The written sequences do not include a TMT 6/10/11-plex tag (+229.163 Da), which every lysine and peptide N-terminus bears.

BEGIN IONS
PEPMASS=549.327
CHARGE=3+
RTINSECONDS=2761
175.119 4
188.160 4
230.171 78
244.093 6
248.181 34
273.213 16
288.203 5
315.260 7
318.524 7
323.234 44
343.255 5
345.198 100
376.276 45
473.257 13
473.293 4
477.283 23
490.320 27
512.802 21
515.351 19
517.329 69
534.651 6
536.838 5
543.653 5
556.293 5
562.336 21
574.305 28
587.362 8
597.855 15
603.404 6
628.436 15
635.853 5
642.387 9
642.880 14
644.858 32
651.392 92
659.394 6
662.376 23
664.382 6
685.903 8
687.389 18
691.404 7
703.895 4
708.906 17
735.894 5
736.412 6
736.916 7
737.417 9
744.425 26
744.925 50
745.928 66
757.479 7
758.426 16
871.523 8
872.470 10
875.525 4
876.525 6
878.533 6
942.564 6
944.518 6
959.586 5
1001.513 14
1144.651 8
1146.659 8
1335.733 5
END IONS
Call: DQTLANELRK (prob. 0.99)
Mods: only the fixed ones | Chemical formula: C65[13C]8H126N18[15N]2O22 | Backbone bonds with an ion: 8 of 9 | Protein: Alpha-actinin, sarcomeric (Actn, P18091) | Position in protein: 647-656 | Species: Drosophila melanogaster | Measured neutral mass: 1644.959 Da
Fragment matches:
mz,ion
230.171,cleaved tag
244.093,int. NE
323.234,y3^2
345.198,b1
376.276,y1
473.257,b2
515.351,y2-NH3
536.838,y7^2
543.653,precursor-NH3^3
556.293,b3-H2O
574.305,b3
587.362,y8^2
628.436,y3-NH3
635.853,b9^2
642.387,y9-H2O^2
642.880,y9-NH3^2
651.392,y9^2
659.394,a4
687.389,b4
757.479,y4-NH3
758.426,b5
871.523,y5-NH3
872.470,b6
942.564,y6-NH3
959.586,y6
1001.513,b7

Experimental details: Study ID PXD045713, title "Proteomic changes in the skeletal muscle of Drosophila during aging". The sample was sourced from Drosophila melanogaster. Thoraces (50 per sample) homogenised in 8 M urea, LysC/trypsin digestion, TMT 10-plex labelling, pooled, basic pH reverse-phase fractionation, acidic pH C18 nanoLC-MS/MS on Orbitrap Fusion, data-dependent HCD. The sample: run type: fraction series; strain: w1118; material: thorax (skeletal muscle), male; mixed conditions: age 1 week and 8 weeks; fraction: 15. Protein digestion was performed with trypsin. Acquired on Orbitrap Fusion with HCD.